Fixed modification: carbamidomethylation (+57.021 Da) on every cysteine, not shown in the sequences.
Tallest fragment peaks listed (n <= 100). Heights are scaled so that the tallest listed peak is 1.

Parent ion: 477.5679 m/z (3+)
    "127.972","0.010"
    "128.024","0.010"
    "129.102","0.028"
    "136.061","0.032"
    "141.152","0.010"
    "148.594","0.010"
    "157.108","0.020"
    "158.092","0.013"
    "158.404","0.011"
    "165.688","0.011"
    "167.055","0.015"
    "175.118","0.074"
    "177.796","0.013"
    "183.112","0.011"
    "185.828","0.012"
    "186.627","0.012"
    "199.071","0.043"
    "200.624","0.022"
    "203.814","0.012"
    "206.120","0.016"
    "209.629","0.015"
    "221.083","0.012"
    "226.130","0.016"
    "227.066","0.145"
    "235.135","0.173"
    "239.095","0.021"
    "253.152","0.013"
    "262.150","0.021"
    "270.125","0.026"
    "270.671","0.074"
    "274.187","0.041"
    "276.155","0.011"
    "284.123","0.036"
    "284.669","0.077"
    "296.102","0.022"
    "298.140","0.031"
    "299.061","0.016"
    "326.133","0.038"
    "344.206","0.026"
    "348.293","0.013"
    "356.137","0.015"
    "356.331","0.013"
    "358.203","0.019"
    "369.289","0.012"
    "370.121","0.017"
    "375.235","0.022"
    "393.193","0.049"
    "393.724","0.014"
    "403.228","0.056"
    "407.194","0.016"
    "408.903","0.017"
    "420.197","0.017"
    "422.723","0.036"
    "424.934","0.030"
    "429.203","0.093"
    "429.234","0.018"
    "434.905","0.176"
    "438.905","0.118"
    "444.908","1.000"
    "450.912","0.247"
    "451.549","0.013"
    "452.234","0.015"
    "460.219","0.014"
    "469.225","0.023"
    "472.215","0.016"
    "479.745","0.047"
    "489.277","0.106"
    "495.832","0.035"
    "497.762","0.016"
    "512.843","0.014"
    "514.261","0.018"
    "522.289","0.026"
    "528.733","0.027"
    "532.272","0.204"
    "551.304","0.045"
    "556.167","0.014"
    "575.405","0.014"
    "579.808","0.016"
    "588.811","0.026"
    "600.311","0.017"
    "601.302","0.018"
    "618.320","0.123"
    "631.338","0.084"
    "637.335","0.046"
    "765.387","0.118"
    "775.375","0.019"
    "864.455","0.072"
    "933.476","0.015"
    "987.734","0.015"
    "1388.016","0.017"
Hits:
* RRSS[Phospho]VFENISR: fairly high, 85%
* RRS[Phospho]SVFENISR: very low, 15%
Calculated mass: 1429.6827 Da; Mass error: -0.6 ppm; Backbone bonds with an ion: 9 of 10; Order not fixed by the main ion series: none
Assigned peaks (best match):
mz,ion
175.118,y1 +R
262.150,y2 +S
375.235,y3 +I
489.277,y4 +N
618.320,y5 +E
765.387,y6 +F
864.455,y7 +V
157.108,b2^2 +RR
200.624,b3^2 +S
284.123,b4^2 +S[Phospho]
407.194,b6^2 +VF
528.733,b8^2 +EN
158.092,y1-NH3
600.311,y5-H2O
933.476,y8-H3PO4
588.811,y10-H3PO4^2
148.594,b2-NH3^2
235.135,b4-H3PO4^2
284.669,b5-H3PO4^2
422.723,b7-H3PO4^2
479.745,b8-H3PO4^2
579.808,b10-H3PO4^2
444.908,precursor-H3PO4^3

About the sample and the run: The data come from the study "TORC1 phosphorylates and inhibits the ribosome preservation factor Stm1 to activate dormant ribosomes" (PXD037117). The study covers Saccharomyces cerevisiae and Homo sapiens. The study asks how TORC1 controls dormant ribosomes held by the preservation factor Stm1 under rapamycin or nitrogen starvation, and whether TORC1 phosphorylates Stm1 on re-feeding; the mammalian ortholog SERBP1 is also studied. Recorded for this sample: extract: phosphopeptides (Fe(III)-IMAC enrichment). Tandem mass spectra were obtained on Orbitrap Fusion Lumos.